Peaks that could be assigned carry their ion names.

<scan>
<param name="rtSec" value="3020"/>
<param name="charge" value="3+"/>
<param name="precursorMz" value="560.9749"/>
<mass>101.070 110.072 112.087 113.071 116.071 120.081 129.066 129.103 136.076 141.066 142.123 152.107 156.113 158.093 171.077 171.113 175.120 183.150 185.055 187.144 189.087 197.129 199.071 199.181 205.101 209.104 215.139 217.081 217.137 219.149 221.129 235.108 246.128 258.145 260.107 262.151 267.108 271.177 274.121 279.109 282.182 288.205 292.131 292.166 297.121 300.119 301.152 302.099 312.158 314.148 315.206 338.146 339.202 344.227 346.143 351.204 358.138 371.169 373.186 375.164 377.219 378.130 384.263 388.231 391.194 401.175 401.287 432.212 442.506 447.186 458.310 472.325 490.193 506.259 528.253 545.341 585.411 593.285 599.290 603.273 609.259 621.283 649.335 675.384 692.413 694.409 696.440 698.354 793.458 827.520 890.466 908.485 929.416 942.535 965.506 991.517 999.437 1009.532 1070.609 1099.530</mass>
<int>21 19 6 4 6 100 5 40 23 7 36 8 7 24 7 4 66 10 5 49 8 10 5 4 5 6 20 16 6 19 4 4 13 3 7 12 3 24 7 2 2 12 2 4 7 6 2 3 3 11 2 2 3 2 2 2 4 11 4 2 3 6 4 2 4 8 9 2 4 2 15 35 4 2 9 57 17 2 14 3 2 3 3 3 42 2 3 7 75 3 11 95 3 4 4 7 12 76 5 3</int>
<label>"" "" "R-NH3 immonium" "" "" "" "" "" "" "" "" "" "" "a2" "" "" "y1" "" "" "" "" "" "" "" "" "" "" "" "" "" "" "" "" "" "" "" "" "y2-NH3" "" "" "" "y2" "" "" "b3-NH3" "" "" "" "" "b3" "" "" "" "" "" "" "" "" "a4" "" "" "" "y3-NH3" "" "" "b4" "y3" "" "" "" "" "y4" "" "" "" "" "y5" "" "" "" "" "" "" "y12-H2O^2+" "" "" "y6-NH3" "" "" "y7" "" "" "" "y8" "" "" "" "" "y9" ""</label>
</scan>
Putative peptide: NAQSPIQDNQIALIR [99%]
Modifications: none | Formula: C71H121N23O24 | Calculated monoisotopic mass: 1679.8955 Da | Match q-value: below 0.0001 | Protein: Membrane protein insertase YidC (yidC, A0A0B7GU02) | Residues: 302-316
Likely interfering peptide: ITDTFSGIIR, 2+, precursor 561.81. Ions: b2 = 215.139, y4 = 458.310, y5 = 545.341, y6 = 692.413, y7 = 793.458, y8 = 908.485, y9 = 1009.532

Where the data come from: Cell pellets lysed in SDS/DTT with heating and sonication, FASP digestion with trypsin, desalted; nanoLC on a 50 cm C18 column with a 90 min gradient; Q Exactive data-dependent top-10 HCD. The proteins had been digested by trypsin. MS/MS acquired on Q Exactive.